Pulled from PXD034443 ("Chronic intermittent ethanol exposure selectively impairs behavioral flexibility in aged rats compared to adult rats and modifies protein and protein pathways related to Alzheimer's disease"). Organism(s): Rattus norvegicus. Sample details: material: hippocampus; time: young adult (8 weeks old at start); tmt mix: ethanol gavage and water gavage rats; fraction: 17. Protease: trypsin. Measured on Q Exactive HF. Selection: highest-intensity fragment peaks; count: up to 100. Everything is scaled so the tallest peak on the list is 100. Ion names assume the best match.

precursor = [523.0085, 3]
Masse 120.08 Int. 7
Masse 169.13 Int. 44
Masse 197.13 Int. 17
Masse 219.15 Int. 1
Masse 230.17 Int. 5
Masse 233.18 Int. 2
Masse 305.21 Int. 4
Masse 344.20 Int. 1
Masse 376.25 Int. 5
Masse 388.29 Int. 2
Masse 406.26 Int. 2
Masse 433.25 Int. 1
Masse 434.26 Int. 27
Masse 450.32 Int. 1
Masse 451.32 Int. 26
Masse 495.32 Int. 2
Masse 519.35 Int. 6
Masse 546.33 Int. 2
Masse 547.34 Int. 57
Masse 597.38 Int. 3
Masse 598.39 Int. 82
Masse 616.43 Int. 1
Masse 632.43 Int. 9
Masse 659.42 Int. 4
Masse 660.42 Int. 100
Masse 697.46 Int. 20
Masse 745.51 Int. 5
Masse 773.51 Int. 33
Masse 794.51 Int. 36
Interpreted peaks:
  451.32 y1
  598.39 y2
  697.46 y3
  794.51 y4
  434.26 b1
  547.34 b2
  660.42 b3
  773.51 b4
  406.26 a1
  519.35 a2
  632.43 a3
  745.51 a4
  169.13 internal PV-CO
  197.13 internal PV
  344.20 internal PVF
  120.08 imm F
  305.21 whole tag
Hits:
* [TMTpro]-EILIPVFK[TMTpro] (confidence 99%)
Modified residues: a TMTpro tag on the N-terminus and a TMTpro tag on K8
Molecular formula: C64[13C]14H129N11[15N]4O17
Theoretical neutral mass: 1566.0042 Da
Share of listed intensity explained: 94%
Backbone bonds with an ion: 7 of 7
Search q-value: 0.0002
Species: Rattus norvegicus
Neutral mass: 1566.004 Da